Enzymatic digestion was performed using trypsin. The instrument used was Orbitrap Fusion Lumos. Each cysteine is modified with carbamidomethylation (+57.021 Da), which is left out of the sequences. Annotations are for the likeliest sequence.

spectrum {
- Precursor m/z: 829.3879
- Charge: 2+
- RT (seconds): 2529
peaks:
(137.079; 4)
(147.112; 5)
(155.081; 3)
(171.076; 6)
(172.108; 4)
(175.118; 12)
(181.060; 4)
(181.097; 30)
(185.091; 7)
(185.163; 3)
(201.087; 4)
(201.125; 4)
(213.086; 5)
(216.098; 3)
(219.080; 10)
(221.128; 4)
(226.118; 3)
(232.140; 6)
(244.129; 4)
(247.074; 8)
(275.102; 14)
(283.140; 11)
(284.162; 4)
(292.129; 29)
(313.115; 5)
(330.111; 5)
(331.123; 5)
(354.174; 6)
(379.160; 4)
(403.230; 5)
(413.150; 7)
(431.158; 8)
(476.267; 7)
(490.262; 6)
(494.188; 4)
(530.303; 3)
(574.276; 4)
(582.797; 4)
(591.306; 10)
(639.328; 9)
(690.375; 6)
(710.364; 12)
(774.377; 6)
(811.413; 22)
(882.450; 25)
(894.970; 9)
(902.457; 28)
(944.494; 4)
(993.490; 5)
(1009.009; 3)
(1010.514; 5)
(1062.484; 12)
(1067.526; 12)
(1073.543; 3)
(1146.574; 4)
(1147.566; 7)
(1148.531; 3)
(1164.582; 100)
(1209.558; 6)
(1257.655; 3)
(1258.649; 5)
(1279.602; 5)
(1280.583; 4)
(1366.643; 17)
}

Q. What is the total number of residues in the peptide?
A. 15 amino acid residues.

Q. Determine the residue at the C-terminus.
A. Arginine [R].

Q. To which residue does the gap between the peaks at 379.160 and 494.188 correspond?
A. The peaks are 115.028 apart, matching aspartate (D) with residue mass 115.027.

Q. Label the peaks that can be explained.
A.
- 175.118: y1
- 232.140: y2
- 476.267: y4
- 639.328: y5
- 710.364: y6
- 811.413: y7
- 882.450: y8
- 1010.514: y9
- 1067.526: y10
- 1164.582: y11
- 582.797: y11(2+)
- 1279.602: y12
- 1366.643: y13
- 292.129: b2
- 379.160: b3
- 494.188: b4
- 993.490: y9-NH3
- 1146.574: y11-H2O
- 1147.566: y11-NH3
- 574.276: y11-NH3(2+)
- 275.102: b2-NH3
- 155.081: PG internal
- 185.091: DP-CO internal
- 213.086: DP internal
- 216.098: QS internal
- 226.118: ATA-H2O internal
- 244.129: ATA internal
- 283.140: PGQ internal
- 313.115: QSD-H2O internal
- 331.123: QSD internal
- 354.174: PGQA internal

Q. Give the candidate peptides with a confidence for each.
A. YQSDPGQATAYMLGR (almost certain)

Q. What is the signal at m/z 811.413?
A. The peak at m/z 811.413 is assigned to y7, which represents the last 7 residues (TAYMLGR), charge 1+.

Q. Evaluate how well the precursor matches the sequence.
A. Compared with the calculated m/z (829.3856), the error amounts to +2.8 ppm.

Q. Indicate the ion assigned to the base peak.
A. m/z 1164.582 is labelled y11, which refers to the last 11 residues (PGQATAYMLGR), charge 1+.

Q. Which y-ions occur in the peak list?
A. y1, y2, y4, y5, y6, y7, y8, y9, y10, y11, y12 and y13.